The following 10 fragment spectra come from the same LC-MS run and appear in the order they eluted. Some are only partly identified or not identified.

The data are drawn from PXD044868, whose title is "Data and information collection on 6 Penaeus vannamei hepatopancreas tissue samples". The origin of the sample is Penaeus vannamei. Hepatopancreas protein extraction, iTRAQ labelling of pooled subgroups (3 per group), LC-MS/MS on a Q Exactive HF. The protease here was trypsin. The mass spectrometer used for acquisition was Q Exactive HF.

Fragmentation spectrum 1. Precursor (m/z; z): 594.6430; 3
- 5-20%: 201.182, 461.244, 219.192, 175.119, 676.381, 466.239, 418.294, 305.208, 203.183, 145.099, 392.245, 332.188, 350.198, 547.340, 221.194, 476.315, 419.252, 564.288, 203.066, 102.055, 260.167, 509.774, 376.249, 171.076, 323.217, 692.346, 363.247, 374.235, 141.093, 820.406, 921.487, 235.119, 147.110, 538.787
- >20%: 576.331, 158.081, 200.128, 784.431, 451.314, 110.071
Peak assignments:
y1: 175.119
y4: 564.288
y5: 692.346
y6: 820.406
b1: 418.294
b2: 547.340
b3: 676.381
imm(E): 102.055
Likeliest peptide: (+304.21)-LEEASQQQQFNR (90%)

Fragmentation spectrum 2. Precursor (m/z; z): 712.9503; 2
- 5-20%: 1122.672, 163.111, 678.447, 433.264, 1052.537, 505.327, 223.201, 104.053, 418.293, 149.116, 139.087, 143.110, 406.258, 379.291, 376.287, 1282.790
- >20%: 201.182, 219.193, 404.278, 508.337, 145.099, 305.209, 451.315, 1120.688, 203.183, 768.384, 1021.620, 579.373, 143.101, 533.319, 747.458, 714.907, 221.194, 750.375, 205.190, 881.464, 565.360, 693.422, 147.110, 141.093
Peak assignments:
y1: 451.315
y2: 508.337
y3: 565.360
y4: 678.447
y7: 1021.620
b1: 404.278
b2: 505.327
b4: 747.458
a1: 376.287
Likeliest peptide: (+304.21)-VTLELGGK(+304.21) (99%)

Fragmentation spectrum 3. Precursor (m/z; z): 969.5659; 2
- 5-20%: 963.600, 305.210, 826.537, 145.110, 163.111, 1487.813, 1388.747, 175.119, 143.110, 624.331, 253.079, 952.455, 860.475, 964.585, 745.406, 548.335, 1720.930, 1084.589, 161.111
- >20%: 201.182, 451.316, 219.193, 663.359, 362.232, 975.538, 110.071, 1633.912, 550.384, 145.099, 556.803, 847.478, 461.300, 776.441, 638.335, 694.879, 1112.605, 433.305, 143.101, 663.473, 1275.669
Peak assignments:
y1: 451.316
y2: 550.384
y3: 663.473
y4: 826.537
y5: 963.600
b1: 362.232
b2: 461.300
b3: 548.335
b4: 663.359
b5: 776.441
b6: 847.478
b7: 975.538
b8: 1112.605
b8 2+: 556.803
b9: 1275.669
b9 2+: 638.335
b10: 1388.747
b10 2+: 694.879
b11: 1487.813
a2: 433.305
imm(H): 110.071
cleaved tag: 305.210
Likeliest peptide: (+304.21)-GVSDLAQHYLVK(+304.21) (99%)

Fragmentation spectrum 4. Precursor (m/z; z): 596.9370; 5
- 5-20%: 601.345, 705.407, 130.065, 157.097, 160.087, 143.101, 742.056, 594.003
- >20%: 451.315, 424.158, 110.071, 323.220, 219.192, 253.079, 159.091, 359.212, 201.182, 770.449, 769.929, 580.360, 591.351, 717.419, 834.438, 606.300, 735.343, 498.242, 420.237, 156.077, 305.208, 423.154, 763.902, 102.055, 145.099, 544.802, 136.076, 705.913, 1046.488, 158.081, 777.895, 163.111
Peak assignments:
y1: 451.315
y7 2+: 544.802
y8 2+: 601.345
b5 2+: 591.351
imm(E): 102.055
imm(H): 110.071
Likeliest peptide: (+304.21)-K(+304.21)LESDINELEIALDHSNK(+304.21) (60%)

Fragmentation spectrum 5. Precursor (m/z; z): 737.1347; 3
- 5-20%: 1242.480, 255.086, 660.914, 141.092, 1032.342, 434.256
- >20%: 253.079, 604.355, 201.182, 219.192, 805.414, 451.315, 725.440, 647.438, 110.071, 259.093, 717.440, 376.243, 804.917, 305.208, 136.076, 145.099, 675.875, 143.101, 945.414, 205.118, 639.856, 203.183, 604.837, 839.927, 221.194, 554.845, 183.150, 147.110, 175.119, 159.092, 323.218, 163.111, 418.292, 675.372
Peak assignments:
y1: 451.315
y3: 647.438
b1: 434.256
b4 2+: 554.845
b6 2+: 660.914
b7 2+: 725.440
Likeliest peptide: (+304.21)-EIK(+304.21)EVIELPVK(+304.21) (99%)

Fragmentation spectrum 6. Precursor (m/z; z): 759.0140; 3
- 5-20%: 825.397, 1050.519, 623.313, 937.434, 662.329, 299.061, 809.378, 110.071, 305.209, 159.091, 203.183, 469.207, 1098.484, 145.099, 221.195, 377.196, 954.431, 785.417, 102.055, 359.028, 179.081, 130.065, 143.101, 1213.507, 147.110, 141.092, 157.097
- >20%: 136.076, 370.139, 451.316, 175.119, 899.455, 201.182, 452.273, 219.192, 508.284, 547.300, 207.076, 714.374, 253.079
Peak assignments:
y1: 175.119
y3: 377.196
y5: 547.300
y6: 662.329
y7: 825.397
y8: 954.431
y10: 1098.484
y11: 1213.507
b1: 452.273
b3: 714.374
b4: 785.417
b5: 899.455
y8-NH3 2+: 469.207
imm(E): 102.055
imm(Y): 136.076
Likeliest peptide: (+304.21)-FFDANYDGSEYDAVMAR (99%)

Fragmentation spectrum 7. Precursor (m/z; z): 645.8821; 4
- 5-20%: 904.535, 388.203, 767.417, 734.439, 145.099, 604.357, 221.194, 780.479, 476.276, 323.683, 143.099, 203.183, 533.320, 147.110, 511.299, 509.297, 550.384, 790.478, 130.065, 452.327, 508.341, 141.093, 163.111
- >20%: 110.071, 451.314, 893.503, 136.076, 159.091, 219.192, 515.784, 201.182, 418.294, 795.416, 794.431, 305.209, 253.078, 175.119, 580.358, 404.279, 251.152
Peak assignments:
y1: 451.314
y2: 580.358
b1: 418.294
b7: 904.535
cleaved tag: 305.209
Likeliest peptide: (+304.21)-LGSTAIGIQTSEGVVLAVEK(+304.21) (90%)

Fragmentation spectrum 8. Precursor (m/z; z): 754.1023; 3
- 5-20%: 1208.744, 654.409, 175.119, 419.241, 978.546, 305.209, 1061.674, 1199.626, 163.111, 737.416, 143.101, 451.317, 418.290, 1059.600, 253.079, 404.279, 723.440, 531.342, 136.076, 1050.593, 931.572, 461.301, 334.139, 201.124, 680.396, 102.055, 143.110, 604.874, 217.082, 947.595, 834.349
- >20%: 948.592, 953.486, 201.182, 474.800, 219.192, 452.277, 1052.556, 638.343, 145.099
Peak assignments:
y1: 175.119
y3: 419.241
y5: 948.592
y5 2+: 474.800
y6: 1061.674
y6 2+: 531.342
y7: 1208.744
y7 2+: 604.874
y8 2+: 654.409
b1: 452.277
b3: 638.343
b4: 737.416
b6: 953.486
b7: 1052.556
b8: 1199.626
y5-NH3: 931.572
int. VT: 201.124
int. TD: 217.082
imm(E): 102.055
Likeliest peptide: (+304.21)-FGEVTDVFIPK(+304.21)PFR (99%)

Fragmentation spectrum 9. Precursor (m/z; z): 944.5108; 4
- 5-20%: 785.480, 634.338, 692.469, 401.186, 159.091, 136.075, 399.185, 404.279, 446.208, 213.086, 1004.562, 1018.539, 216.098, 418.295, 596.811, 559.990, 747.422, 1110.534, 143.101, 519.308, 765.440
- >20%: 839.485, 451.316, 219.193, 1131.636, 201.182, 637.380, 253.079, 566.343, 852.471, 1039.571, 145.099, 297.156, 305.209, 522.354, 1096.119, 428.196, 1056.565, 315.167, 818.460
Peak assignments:
y1: 451.316
y2: 566.343
y3: 637.380
y4: 765.440
y5: 852.471
y7: 1056.565
b1: 404.279
b2: 519.308
b3: 634.338
b4: 747.422
b5: 818.460
b7: 1018.539
b8: 1131.636
b10 2+: 839.485
b14 2+: 1039.571
b15 2+: 1096.119
int. SQ: 216.098
int. PMTA: 401.186
Likeliest peptide: (+304.21)-VDDLAAELNK(+304.21)PMTAIAIGSAEGFSQADK(+304.21) (99%)

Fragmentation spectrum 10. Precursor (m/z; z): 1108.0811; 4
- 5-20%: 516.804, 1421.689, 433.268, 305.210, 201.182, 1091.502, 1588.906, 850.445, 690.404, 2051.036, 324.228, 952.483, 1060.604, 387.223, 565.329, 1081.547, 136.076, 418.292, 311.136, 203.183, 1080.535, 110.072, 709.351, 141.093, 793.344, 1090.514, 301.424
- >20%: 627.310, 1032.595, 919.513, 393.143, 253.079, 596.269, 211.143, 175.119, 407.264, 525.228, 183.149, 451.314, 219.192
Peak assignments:
y1: 175.119
y7: 850.445
y9: 1080.535
y25 2+: 1421.689
b1: 433.268
b4: 690.404
b6: 919.513
b7: 1032.595
int. IPI: 324.228
imm(H): 110.072
imm(Y): 136.076
cleaved tag: 305.210
y9 isotope: 1081.547
Likeliest peptide: (+304.21)-QGSITQIPILTMPNDDITHPIPDLTGYITEGQIYVDR (60%)